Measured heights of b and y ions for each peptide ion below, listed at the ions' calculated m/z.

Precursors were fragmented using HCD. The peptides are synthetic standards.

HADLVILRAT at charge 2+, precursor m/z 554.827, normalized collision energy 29
120.066 [6.0] y1
191.103 [1.0] y2
209.103 [94.0] b2
324.130 [26.0] b3
347.204 [5.0] y3
437.214 [20.0] b4
459.780 [18.0] b8++
460.288 [17.0] y4
486.298 [1.0] y9++
495.298 [10.0] b9++
536.283 [19.0] b5
573.372 [28.0] y5
649.367 [6.0] b6
672.440 [31.0] y6
762.451 [3.0] b7
785.524 [34.0] y7
900.551 [100.0] y8
971.588 [64.0] y9

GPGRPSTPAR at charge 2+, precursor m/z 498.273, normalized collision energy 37
155.081 [16.0] b2
175.119 [58.0] y1
212.103 [6.0] b3
327.172 [4.0] b7++
343.209 [11.0] y3
368.204 [27.0] b4
375.698 [3.0] b8++
392.725 [3.0] y7++
444.257 [3.0] y4
469.762 [5.0] y9++
531.289 [5.0] y5
628.341 [100.0] y6
653.337 [17.0] b7
750.389 [3.0] b8
821.426 [21.0] b9

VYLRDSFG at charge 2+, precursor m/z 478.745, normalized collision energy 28
223.108 [7.0] y2
263.139 [14.0] b2
367.695 [2.0] b6++
429.211 [2.0] y7++
532.324 [1.0] b4
581.268 [12.0] y5
647.351 [3.0] b5
694.352 [100.0] y6
734.383 [26.0] b6
857.415 [58.0] y7
881.452 [4.0] b7

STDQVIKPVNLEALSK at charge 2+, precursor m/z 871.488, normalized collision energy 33
147.113 [19.0] y1
189.087 [21.0] b2
234.145 [64.0] y2
304.114 [15.0] b3
347.229 [23.0] y3
418.266 [30.0] y4
432.173 [67.0] b4
485.782 [2.0] y9++
531.241 [76.0] b5
541.796 [3.0] b10++
547.309 [10.0] y5
549.830 [5.0] y10++
598.338 [10.0] b11++
644.325 [24.0] b6
655.906 [2.0] y12++
660.393 [6.0] y6
662.859 [7.0] b12++
698.378 [4.0] b13++
719.935 [11.0] y13++
772.420 [4.0] b7
774.436 [10.0] y7
777.448 [8.0] y14++
827.972 [2.0] y15++
873.504 [3.0] y8
968.541 [4.0] b9
970.557 [100.0] y9
1082.584 [6.0] b10
1098.652 [47.0] y10
1195.668 [4.0] b11
1211.736 [41.0] y11
1310.804 [8.0] y12
1324.711 [4.0] b12
1395.748 [7.0] b13
1508.832 [5.0] b14
1595.864 [1.0] b15

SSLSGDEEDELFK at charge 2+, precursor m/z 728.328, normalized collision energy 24
147.113 [8.0] y1
175.071 [12.0] b2
288.155 [14.0] b3
294.181 [12.0] y2
375.187 [22.0] b4
407.265 [6.0] y3
432.209 [3.0] b5
536.308 [4.0] y4
547.236 [4.0] b6
584.754 [9.0] y10++
641.296 [44.0] y11++
651.335 [8.0] y5
676.278 [1.0] b7
684.812 [4.0] y12++
780.377 [12.0] y6
805.321 [1.0] b8
909.420 [15.0] y7
1024.447 [17.0] y8
1049.391 [2.0] b10
1081.468 [71.0] y9
1162.475 [2.0] b11
1168.500 [100.0] y10
1281.584 [9.0] y11
1309.543 [1.0] b12

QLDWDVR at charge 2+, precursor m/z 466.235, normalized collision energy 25
175.119 [14.0] y1
242.150 [9.0] b2
274.187 [100.0] y2
288.150 [6.0] y4++
345.664 [17.0] y5++
357.177 [2.0] b3
389.214 [65.0] y3
402.206 [2.0] y6++
575.294 [36.0] y4
658.283 [3.0] b5
690.321 [72.0] y5
803.405 [8.0] y6

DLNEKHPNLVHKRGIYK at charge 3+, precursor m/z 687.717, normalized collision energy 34
147.113 [36.0] y1
229.118 [31.0] b2
310.176 [16.0] y2
343.161 [22.0] b3
451.272 [22.0] y7++
472.204 [9.0] b4
474.730 [29.0] b8++
480.282 [5.0] y4
500.806 [4.0] y8++
531.272 [10.0] b9++
557.348 [4.0] y9++
614.370 [6.0] y10++
636.383 [15.0] y5
662.896 [100.0] y11++
731.425 [49.0] y12++
737.358 [8.0] b6
764.478 [22.0] y6
795.473 [22.0] y13++
859.994 [15.0] y14++
876.487 [5.0] b15++
901.537 [54.0] y7
917.016 [28.0] y15++
948.453 [3.0] b8
958.018 [6.0] b16++
1000.605 [17.0] y8
1061.537 [4.0] b9
1113.689 [7.0] y9
1227.732 [8.0] y10
1324.785 [21.0] y11